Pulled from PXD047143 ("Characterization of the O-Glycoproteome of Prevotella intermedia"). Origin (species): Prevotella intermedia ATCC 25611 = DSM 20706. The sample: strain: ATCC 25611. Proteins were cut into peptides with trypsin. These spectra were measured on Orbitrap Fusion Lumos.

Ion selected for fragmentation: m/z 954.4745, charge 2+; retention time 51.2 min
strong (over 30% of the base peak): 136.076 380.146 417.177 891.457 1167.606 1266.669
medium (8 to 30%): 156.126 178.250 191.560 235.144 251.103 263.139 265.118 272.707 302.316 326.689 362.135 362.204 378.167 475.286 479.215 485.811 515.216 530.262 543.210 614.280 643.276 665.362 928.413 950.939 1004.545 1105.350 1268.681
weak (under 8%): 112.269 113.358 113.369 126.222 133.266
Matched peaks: y3 +QSK = 362.204, y4 +I = 475.286, y5 +W(kyn) = 665.362, y7 +PE = 891.457, y8 +I = 1004.545, y9 +Y = 1167.606, y10 +V = 1266.669, b2 +YT = 265.118, b3 +D = 380.146, b4 +Y = 543.210, b3-H2O = 362.135, a4 = 515.216, int(YV-CO) = 235.144, int(YV) = 263.139, int(DYV) = 378.167, int(PEW(kyn)) = 417.177, int(TDYV) = 479.215, int(IPEW(kyn)) = 530.262, imm. Y = 136.076
Putative peptide: YTDYVVYIPEW(kyn)IQSK
P(correct): 90%
PTMs: oxidation to kynurenine on W11; Formula: C91H130N18O27; Precursor mass error: -0.4 ppm; Explained intensity: 75%; Residues whose order the peaks leave open: Y1-T2, P9-E10, Q13-K15